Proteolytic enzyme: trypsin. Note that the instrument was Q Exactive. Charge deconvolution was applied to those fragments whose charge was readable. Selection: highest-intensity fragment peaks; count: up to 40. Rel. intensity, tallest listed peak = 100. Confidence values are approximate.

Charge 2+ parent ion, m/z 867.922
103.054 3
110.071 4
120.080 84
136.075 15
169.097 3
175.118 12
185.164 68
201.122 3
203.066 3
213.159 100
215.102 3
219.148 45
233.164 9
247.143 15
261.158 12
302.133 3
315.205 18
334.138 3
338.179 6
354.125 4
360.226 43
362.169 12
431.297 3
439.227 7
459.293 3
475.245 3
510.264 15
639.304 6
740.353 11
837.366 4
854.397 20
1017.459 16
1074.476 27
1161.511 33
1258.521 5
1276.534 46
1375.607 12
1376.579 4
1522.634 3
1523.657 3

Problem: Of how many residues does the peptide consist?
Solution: Its length is 15 residues.

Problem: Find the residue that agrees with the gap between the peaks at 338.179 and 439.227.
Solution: The difference is 101.048, which corresponds to threonine (T), residue mass 101.048.

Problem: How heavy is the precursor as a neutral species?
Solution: It comes to 1733.829 Da, via (m/z − 1.00728) × 2.

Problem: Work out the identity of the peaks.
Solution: 120.080: imm. F; 136.075: imm. Y; 175.118: y1; 185.164: a2; 203.066: internal DS; 213.159: b2; 215.102: internal VD; 219.148: internal FV-28; 233.164: internal LF-28; 247.143: internal FV; 261.158: internal LF; 302.133: internal VDS; 338.179: y2; 360.226: b3; 362.169: internal FVD; 431.297: a4; 439.227: y3; 459.293: b4; 510.264: y4; 639.304: y5; 740.353: y6; 837.366: y7-17; 854.397: y7; 1017.459: y8; 1074.476: y9; 1161.511: y10; 1258.521: y11-18; 1276.534: y11; 1375.607: y12

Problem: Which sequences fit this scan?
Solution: VLFVDSGYNTEATYR - very high, 99%

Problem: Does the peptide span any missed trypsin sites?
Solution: None.

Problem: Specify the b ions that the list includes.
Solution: b2, b3 and b4.

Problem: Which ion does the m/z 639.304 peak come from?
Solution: The annotation at m/z 639.304 is y5, which stands for the last 5 residues (EATYR), charge 1+.